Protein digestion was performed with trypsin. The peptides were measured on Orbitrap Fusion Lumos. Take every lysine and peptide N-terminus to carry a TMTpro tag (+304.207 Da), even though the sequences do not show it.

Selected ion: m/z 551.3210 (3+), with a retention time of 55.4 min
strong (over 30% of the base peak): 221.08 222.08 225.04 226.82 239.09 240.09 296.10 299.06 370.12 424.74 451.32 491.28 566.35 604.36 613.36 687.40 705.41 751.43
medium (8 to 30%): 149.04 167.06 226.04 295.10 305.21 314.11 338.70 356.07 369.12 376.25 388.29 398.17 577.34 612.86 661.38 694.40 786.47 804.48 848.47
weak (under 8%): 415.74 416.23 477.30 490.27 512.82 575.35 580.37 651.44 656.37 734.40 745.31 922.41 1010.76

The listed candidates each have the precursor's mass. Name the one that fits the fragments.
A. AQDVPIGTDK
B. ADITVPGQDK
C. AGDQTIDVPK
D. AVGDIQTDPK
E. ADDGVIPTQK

Answer: B (ADITVPGQDK).

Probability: 99%
Peak labels: 305.21 (intact tag) | 338.70 (y3-H2O++) | 376.25 (b1+) | 398.17 (int(PGQD)) | 415.74 (y5-H2O++) | 416.23 (y5-NH3++) | 424.74 (y5++) | 451.32 (y1+) | 491.28 (b2+) | 566.35 (y2+) | 604.36 (b3+) | 687.40 (b4-H2O+) | 694.40 (y3+) | 705.41 (b4+) | 734.40 (y4-NH3+) | 751.43 (y4+) | 786.47 (b5-H2O+) | 804.48 (b5+) | 848.47 (y5+)